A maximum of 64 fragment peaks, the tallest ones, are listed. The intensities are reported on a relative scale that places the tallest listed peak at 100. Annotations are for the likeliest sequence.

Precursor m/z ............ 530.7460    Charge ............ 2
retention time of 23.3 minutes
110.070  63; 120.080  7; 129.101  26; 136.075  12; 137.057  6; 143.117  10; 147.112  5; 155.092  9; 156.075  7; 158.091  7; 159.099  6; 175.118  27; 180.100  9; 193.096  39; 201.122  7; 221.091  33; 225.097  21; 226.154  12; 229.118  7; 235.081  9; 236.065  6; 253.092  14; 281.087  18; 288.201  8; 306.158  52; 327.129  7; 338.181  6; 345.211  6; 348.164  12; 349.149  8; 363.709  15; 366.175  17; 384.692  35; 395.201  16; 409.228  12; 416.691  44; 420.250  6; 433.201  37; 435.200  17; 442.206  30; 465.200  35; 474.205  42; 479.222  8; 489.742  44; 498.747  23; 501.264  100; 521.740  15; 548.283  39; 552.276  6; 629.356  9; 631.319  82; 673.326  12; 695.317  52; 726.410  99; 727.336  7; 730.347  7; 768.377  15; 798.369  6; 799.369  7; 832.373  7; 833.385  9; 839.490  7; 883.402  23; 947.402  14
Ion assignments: 110.070 immonium H, 158.091 y1-NH3, 175.118 y1, 201.122 a2, 229.118 b2, 306.158 y2, 338.181 a3, 348.164 y5^2+, 366.175 b3, 384.692 y6-CH4SO^2+, 416.691 y6^2+, 435.200 y3, 442.206 y7-CH4SO^2+, 465.200 y7-H2O^2+, 474.205 y7^2+, 498.747 p-CH4SO^2+, 521.740 p-H2O^2+, 548.283 y4, 631.319 y5-CH4SO, 695.317 y5, 768.377 y6-CH4SO, 832.373 y6, 883.402 y7-CH4SO, 947.402 y7
Call: IDHM(ox)LEMR (0.99)
Modifications: oxidation on M4
Calculated monoisotopic mass: 1059.4841 Da
Precursor mass error: -6.3 ppm
Cleavages seen: 7 of 7
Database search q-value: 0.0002
From protein: Glutamate dehydrogenase (Fjoh_0708, A5FM33)
Location: 277-284
Species: Flavobacterium johnsoniae
Measured neutral mass: 1059.477 Da
Residues the ladder does not order: none

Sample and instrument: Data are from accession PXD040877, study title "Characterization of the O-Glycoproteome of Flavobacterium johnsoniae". The sample material stems from Flavobacterium johnsoniae UW101. Sample conditions: strain: UW101; material: soluble fraction; extract: SDS-PAGE gel bands, trypsin digest. The enzyme used for digestion was trypsin. The peptides were measured on Orbitrap Fusion Lumos.